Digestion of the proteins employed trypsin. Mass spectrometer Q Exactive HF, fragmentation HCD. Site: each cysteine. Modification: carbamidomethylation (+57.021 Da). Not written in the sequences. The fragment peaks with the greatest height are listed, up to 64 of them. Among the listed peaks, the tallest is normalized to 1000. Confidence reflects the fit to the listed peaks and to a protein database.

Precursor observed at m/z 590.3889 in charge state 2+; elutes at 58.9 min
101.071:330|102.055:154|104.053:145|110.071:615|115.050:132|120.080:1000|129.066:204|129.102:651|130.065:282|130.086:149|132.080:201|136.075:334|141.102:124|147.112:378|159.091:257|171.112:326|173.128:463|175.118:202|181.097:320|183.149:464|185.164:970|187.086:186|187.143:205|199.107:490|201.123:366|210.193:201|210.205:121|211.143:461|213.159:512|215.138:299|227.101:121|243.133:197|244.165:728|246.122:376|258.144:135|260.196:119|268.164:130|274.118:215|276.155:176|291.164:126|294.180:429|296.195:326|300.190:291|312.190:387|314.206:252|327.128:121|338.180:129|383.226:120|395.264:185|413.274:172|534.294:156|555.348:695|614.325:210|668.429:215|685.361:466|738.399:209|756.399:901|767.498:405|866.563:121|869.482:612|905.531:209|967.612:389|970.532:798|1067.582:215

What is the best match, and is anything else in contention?
VITVVIPTIPK (prob. 99%)

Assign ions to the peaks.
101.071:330 ?|102.055:154 ?|104.053:145 ?|110.071:615 ?|115.050:132 ?|120.080:1000 ?|129.066:204 ?|129.102:651 y1-18|130.065:282 ?|130.086:149 y1-17|132.080:201 ?|136.075:334 ?|141.102:124 ?|147.112:378 y1|159.091:257 ?|171.112:326 ?|173.128:463 ?|175.118:202 ?|181.097:320 ?|183.149:464 ?|185.164:970 a2|187.086:186 ?|187.143:205 ?|199.107:490 ?|201.123:366 ?|210.193:201 ?|210.205:121 ?|211.143:461 ?|213.159:512 b2|215.138:299 ?|227.101:121 ?|243.133:197 ?|244.165:728 y2|246.122:376 ?|258.144:135 ?|260.196:119 ?|268.164:130 ?|274.118:215 ?|276.155:176 ?|291.164:126 ?|294.180:429 int. IPT-18|296.195:326 b3-18|300.190:291 int. TVV|312.190:387 int. IPT|314.206:252 b3|327.128:121 ?|338.180:129 ?|383.226:120 ?|395.264:185 b4-18|413.274:172 b4|534.294:156 ?|555.348:695 y5|614.325:210 ?|668.429:215 y6|685.361:466 ?|738.399:209 ?|756.399:901 ?|767.498:405 y7|866.563:121 y8|869.482:612 ?|905.531:209 ?|967.612:389 y9|970.532:798 ?|1067.582:215 ?